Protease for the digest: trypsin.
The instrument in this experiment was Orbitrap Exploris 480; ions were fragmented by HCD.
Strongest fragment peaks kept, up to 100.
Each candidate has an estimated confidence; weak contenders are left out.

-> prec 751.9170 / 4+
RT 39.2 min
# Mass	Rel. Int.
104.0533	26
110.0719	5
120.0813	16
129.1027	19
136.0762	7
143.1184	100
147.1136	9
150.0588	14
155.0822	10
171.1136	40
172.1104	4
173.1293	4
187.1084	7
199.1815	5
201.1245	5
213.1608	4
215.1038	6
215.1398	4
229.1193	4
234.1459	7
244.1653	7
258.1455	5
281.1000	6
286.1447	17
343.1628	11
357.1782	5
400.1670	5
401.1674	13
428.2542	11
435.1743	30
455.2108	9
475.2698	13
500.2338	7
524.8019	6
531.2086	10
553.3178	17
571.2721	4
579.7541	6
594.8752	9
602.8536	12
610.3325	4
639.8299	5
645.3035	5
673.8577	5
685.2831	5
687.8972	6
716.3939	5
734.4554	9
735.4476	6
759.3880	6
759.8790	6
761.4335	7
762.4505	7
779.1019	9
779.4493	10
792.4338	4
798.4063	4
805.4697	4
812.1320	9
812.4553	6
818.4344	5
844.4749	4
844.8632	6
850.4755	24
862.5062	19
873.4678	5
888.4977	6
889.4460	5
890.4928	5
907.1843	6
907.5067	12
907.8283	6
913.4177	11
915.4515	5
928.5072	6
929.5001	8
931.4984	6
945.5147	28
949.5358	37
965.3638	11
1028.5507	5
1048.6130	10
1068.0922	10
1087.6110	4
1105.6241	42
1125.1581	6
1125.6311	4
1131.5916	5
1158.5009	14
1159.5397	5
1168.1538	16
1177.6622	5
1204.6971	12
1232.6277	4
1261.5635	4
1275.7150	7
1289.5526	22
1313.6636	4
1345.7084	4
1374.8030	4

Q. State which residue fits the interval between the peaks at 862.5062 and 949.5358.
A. The gap amounts to 87.0296; the matching residue is serine (S) at residue mass 87.0320.

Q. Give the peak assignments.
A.
y1 147.1136
y2 234.1459
y8 805.4697
y9 862.5062
y10 949.5358
y10²⁺ 475.2698
y11 1048.6130
y11²⁺ 524.8019
y12 1105.6241
y12²⁺ 553.3178
y13 1204.6971
y13²⁺ 602.8536
y15 1374.8030
y15²⁺ 687.8972
y16²⁺ 761.4335
y21²⁺ 1068.0922
y23²⁺ 1168.1538
y23³⁺ 779.1019
y24³⁺ 812.1320
y25³⁺ 850.4755
y27³⁺ 907.1843
y28³⁺ 945.5147
b2 171.1136
b3 286.1447
b4 343.1628
b6 571.2721
b20²⁺ 1028.5507
y1-H2O 129.1027
y9-H2O 844.4749
y12-H2O 1087.6110
a2 143.1184
a3 258.1455
int(SI-CO) 173.1293
int(VS) 187.1084
int(SI) 201.1245
int(LV) 213.1608
int(VD) 215.1038
int(TL) 215.1398
int(ID) 229.1193
int(INE) 357.1782
int(DGID) 401.1674
imm. F 120.0813

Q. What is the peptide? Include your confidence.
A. AVDGIDVSINEKEIFGLVGVSGAGKTTLSK
Conf.: 99%

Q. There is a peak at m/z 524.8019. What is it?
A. Ion y11²⁺ is the peak at m/z 524.8019: the last 11 residues (VSGAGKTTLSK), charge 2+.